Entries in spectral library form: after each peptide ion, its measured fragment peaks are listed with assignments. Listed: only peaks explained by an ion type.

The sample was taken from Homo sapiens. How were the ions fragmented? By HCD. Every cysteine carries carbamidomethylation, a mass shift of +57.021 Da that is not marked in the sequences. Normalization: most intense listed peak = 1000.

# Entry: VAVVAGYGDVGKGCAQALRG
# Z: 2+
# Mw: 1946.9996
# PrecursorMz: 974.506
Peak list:
[101.071, 28] "immonium Q"
[136.076, 187] "immonium Y"
[143.117, 118] "a2"
[171.112, 611] "b2"
[171.148, 83] "internal VV-CO"
[186.123, 63] "internal GK"
[199.144, 85] "internal VV"
[228.133, 64] "internal VAG"
[270.180, 1000] "b3"
[327.202, 52] "internal VVAG"
[341.217, 442] "internal AVVA"
[341.254, 146] "a4"
[369.250, 176] "b4"
[391.196, 76] "internal VAGY"
[412.290, 31] "a5"
[440.285, 63] "b5"
[469.309, 59] "a6"
[497.304, 92] "b6"
[558.798, 66] "b12^2"
[644.825, 106] "y13^2"
[660.364, 56] "b7"
[726.354, 141] "y14^2"
[754.866, 321] "y15^2"
[775.386, 418] "y7"
[781.379, 23] "y16-H2O^2"
[790.385, 263] "y16^2"
[839.919, 232] "y17^2"
[924.970, 55] "y19^2"
[960.500, 98] "y9"
[965.496, 25] "precursor-H2O^2"
[965.985, 51] "precursor-NH3^2"
[1017.524, 533] "y10"
[1116.591, 375] "b12"
[1231.615, 136] "y12"
[1288.639, 604] "y13"
[1451.709, 176] "y14"
[1508.724, 780] "y15"
[1579.758, 452] "y16"
[1678.836, 141] "y17"
Posterior probability: 0.98

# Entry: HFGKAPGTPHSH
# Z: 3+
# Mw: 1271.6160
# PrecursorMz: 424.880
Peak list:
[110.072, 1000] "immonium H"
[138.066, 58] "y1-H2O"
[155.081, 53] "internal PG"
[156.077, 373] "y1"
[225.098, 166] "y2-H2O"
[235.120, 70] "internal PH"
[239.114, 67] "y4^2"
[243.110, 56] "y2"
[257.141, 204] "a2"
[262.143, 59] "b5-H2O^2"
[271.148, 77] "b5^2"
[285.135, 262] "b2"
[357.670, 149] "y7-H2O^2"
[366.675, 231] "y7^2"
[380.164, 43] "y3"
[389.707, 43] "b8-H2O^2"
[404.231, 60] "internal FGKA"
[418.877, 148] "precursor-H2O^3"
[459.213, 50] "y4-H2O"
[470.252, 57] "b4"
[477.218, 186] "y4"
[523.279, 157] "b5-H2O"
[541.286, 45] "b5"
[559.271, 121] "b11^2"
[559.782, 50] "y11-NH3^2"
[568.284, 64] "y11^2"
[578.269, 40] "y5"
[617.277, 58] "y6-H2O"
[635.280, 54] "y6"
[732.340, 137] "y7"
Posterior probability: 0.99

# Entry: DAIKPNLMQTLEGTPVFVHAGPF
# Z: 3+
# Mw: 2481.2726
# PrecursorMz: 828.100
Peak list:
[101.072, 164] "immonium Q"
[102.055, 38] "immonium E"
[104.054, 233] "immonium M"
[110.072, 152] "immonium H"
[120.081, 65] "immonium F"
[159.076, 115] "a2"
[169.134, 174] "internal PV-CO"
[187.072, 191] "b2"
[187.144, 136] "internal TL-CO"
[197.129, 135] "internal PV"
[199.108, 31] "internal TP"
[209.104, 49] "internal HA"
[212.104, 267] "internal PN"
[215.140, 120] "internal TL"
[230.115, 56] "internal QT"
[242.188, 34] "internal IK"
[243.135, 29] "internal LE"
[260.107, 39] "internal MQ"
[263.139, 151] "y2"
[272.160, 30] "a3"
[288.117, 34] "internal EGT"
[300.156, 207] "b3"
[325.188, 55] "internal PNL"
[376.719, 41] "b7^2"
[442.240, 57] "b8^2"
[453.284, 65] "internal IKPN"
[456.227, 41] "internal PNLM"
[485.760, 240] "y9^2"
[506.270, 49] "b9^2"
[528.259, 467] "y5"
[547.791, 244] "b10-H2O^2"
[548.284, 117] "b10-NH3^2"
[556.794, 222] "b10^2"
[580.322, 157] "internal PVFVH"
[627.328, 188] "y6"
[639.349, 53] "b6"
[651.364, 264] "internal PVFVHA"
[685.340, 39] "internal PNLMQT"
[752.428, 418] "b7"
[774.399, 281] "y7"
[791.421, 40] "y15-H2O^2"
[796.410, 55] "b15-H2O^2"
[873.453, 111] "y8"
[883.475, 309] "b8"
[970.516, 1000] "y9"
[1011.530, 193] "b9"
[1094.568, 298] "b10-H2O"
[1110.571, 118] "b21^2"
[1112.576, 239] "b10"
[1128.583, 353] "y11"
[1225.645, 55] "b11"
[1239.611, 127] "y12-H2O"
[1257.629, 230] "y12"
[1453.731, 41] "y14-H2O"
[1512.769, 39] "b14"
Posterior probability: 0.99

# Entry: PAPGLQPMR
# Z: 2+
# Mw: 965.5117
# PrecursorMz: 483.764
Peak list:
[141.103, 257] "a2"
[155.082, 135] "internal PG"
[169.098, 150] "b2"
[175.120, 70] "y1"
[268.167, 71] "internal PGL"
[386.188, 35] "y3-NH3"
[396.225, 102] "internal PGLQ"
[399.719, 1000] "y7^2"
[403.214, 259] "y3"
[531.274, 102] "y4"
[644.353, 158] "y5"
[701.378, 381] "y6"
[798.431, 708] "y7"
[869.478, 66] "y8"
Posterior probability: 0.99